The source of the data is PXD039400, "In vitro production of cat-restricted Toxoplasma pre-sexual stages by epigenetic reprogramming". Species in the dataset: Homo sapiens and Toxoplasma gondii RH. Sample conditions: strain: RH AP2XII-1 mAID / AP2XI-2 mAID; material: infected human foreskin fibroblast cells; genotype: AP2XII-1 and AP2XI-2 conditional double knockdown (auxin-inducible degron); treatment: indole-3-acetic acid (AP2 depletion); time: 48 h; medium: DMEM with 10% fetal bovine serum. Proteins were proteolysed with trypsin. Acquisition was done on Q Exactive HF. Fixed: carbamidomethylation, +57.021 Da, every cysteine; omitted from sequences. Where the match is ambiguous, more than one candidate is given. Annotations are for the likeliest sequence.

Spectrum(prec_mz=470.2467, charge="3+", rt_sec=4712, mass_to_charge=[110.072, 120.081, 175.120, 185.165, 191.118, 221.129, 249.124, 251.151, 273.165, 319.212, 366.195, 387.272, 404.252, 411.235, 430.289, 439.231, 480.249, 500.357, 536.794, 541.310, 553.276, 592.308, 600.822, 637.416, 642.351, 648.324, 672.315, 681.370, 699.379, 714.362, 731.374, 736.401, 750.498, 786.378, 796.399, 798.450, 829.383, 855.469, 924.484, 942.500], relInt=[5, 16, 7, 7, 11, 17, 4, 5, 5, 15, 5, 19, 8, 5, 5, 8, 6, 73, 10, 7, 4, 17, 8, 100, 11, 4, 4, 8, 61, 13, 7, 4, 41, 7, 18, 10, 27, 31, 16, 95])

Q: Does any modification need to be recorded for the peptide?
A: No, none to report.

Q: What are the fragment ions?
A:
mz,ion
404.252,y4
541.310,y5
699.379,y7
798.450,y8
855.469,y9
942.500,y10
681.370,y7-H2O
924.484,y10-H2O
191.118,a2
110.072,immonium H
120.081,immonium F

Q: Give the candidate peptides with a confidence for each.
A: AFTFSGVGTHSGIK
Reliability: 99%

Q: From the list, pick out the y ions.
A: y4, y5, y7, y8, y9 and y10.

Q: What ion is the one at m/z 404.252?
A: The peak at m/z 404.252 comes from y4, that is, the last 4 residues (SGIK), charge 1+.

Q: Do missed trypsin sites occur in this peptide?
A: None.